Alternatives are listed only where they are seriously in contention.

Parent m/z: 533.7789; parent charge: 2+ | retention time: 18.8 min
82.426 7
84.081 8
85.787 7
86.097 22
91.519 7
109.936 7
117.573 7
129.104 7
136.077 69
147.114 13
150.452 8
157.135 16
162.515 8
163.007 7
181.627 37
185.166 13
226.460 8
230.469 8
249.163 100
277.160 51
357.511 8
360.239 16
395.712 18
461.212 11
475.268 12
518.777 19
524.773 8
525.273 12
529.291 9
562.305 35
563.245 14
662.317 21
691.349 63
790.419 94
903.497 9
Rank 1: YLVESDGRK, probability 99%
Elemental formula: C46H75N13O16; Calculated monoisotopic mass: 1065.5455 Da; Precursor error: -2.1 ppm; Share of listed intensity explained: 71%
What each peak is: 84.081 [immonium K-NH3], 86.097 [immonium L/I], 129.104 [y1-H2O+], 136.077 [immonium Y], 147.114 [y1+], 249.163 [a2+], 277.160 [b2+], 360.239 [y3+], 395.712 [y7++], 475.268 [y4+], 524.773 [precursor-H2O++], 525.273 [precursor-NH3++], 562.305 [y5+], 691.349 [y6+], 790.419 [y7+], 903.497 [y8+]

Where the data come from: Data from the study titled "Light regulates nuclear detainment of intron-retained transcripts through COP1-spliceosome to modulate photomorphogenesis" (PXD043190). Sample: Arabidopsis thaliana. Experimental condition: genotype: DCS2 overexpression (YFP tag); treatment: immunoprecipitation bait DCS2 (YFP tag). Proteolysis: trypsin. Acquired on Orbitrap Fusion with HCD.